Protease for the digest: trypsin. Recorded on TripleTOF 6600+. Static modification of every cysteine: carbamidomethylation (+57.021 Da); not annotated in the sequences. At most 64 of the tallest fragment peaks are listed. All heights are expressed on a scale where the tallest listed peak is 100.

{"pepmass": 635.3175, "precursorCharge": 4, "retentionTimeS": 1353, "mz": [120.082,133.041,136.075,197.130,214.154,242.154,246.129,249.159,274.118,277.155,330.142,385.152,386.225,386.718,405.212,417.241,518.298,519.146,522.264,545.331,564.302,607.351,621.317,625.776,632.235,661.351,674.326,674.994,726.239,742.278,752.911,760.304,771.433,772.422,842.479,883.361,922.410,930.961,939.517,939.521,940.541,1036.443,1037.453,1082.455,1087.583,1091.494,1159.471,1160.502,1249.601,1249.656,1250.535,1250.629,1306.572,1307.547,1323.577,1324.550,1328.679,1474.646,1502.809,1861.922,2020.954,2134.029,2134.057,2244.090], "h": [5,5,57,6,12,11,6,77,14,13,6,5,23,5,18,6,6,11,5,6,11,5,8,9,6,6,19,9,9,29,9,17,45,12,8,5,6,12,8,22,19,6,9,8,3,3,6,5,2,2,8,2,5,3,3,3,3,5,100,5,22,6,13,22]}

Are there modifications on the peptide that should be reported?
Negative.

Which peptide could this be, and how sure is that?
YLQLCNEDPRYFPAPEKLER
Posterior probability: 99%

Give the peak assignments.
1502.81 is y12; 249.16 is a2; 136.08 is imm Y; 771.43 is y6; 386.23 is y6^2+; 939.52 is y8; 2020.95 is y16; 2244.09 is y18-H2O; 674.33 is y16^3+; 405.21 is b3; 277.16 is b2; 930.96 is y15^2+; 519.15 is int(CNED); 842.48 is y7; 417.24 is y3; 518.30 is b4; 545.33 is y4; 1036.44 is b8; 2134.03 is y17; 120.08 is imm F; 1249.66 is y10

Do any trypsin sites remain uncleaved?
The number of missed sites is 2: after R10 and K17.

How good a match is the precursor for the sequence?
The calculated value is m/z 635.3166, and the resulting error is +1.4 ppm.

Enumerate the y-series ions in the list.
y3, y4, y6, y7, y8, y10, y12, y15, y16 and y17.

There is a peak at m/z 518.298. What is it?
m/z 518.298: b4, the first 4 residues (YLQL), charge 1+.